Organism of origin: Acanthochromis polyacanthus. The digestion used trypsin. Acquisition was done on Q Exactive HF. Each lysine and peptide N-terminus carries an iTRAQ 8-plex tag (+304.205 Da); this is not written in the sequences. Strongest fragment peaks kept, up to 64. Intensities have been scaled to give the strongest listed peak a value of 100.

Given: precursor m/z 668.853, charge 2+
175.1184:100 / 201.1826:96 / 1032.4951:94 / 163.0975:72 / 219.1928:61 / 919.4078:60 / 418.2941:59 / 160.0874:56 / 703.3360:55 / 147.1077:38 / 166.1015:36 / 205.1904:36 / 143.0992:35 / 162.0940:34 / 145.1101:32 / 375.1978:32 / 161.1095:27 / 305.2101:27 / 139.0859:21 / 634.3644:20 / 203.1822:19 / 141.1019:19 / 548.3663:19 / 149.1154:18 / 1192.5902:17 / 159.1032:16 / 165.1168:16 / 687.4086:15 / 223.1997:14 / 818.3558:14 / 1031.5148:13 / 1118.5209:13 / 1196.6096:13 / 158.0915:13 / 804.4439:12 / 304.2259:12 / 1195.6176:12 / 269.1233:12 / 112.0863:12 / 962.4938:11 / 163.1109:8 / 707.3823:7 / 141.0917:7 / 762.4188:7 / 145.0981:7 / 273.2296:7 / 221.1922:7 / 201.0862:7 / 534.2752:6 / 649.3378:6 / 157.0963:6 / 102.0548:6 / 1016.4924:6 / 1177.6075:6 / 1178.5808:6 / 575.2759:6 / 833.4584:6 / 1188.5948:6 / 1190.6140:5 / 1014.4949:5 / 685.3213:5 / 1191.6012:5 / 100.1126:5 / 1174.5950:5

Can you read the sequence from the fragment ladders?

With a charge of 2+, the precursor at m/z 668.853 amounts to 1335.691 Da as a neutral molecule.

y ions, from the C-terminus, starting at water plus a proton (19.018):
y1 175.1184: +156.1006 = R
y3 375.1978: +200.0794 = a gap that could be A + E, or C + P
y5 575.2759: +200.0781 = a gap that could be A + E, or C + P
y6 703.3360: +128.0601 = Q
y7 818.3558: +115.0198 = D
y8 919.4078: +101.0520 = T
From the final y ion to the whole peptide (MH+): 417.29 = L/I with the terminal +304.21

b ladder, starting at 1.007 for a proton, read from the N-terminus:
b1 418.2941: +417.2868 = L/I with the terminal +304.21
b3 634.3644: +216.0703 = a gap that could be D + T, or E + S
b4 762.4188: +128.0544 = Q
b5 833.4584: +71.0396 = A
b6 962.4938: +129.0354 = E
Subtract the last b ion from the whole peptide (MH+, less water): 356.19 = a stretch that the mass alone does not identify

From these steps alone: LTDQAE<200.0794>R. L is written for L/I.

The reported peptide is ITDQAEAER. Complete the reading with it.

200.0794 Da is AE, whose residues add up to 200.080.
The peptide's calculated mass is 1335.694 Da.

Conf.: confident
Assignments: 175.1184 y1, 919.4078 y8, 418.2941 b1, 703.3360 y6, 375.1978 y3, 305.2101 whole tag, 634.3644 b3, 818.3558 y7, 158.0915 y1-NH3, 112.0863 imm(R-NH3), 962.4938 b6, 762.4188 b4, 102.0548 imm(E), 575.2759 y5, 833.4584 b5, 685.3213 y6-H2O